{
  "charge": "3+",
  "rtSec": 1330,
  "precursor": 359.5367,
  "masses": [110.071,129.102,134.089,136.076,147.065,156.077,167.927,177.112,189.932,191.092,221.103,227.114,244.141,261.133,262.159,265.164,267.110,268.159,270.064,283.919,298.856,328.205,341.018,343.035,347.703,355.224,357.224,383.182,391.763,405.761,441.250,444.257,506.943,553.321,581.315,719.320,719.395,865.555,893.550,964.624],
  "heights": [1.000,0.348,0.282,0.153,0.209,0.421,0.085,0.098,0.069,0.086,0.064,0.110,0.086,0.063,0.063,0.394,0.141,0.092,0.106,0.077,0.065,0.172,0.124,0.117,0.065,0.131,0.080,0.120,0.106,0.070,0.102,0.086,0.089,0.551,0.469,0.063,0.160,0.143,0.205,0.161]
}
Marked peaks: 156.077 y1 +H | 244.141 b2 +SR | 357.224 b3 +I | 444.257 b4 +S | 581.315 b5 +H | 347.703 b6²⁺ +L | 267.110 y2-NH3 | 227.114 b2-NH3 | 553.321 a5 | 110.071 H immonium
Call: SRISHLVQH [near certain, 99%]
Mods: none; Explained intensity: 43%; Cleavages seen: 6 of 8; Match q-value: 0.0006; Protein: Zinc finger protein 436 (ZNF436, Q9C0F3); Residues: 344-352; Organism: Homo sapiens; Order taken from the database: S1-R2, V7-Q8

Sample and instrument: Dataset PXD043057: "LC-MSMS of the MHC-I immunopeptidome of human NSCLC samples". In terms of species, the sample is from Homo sapiens. Sample details: material: lung tumor tissue; clinical group: non-small cell lung carcinoma; extract: MHC class I immunoprecipitation (W6/32), eluted peptides. Enzyme field: none; sample not digested. MS instrument: orbitrap.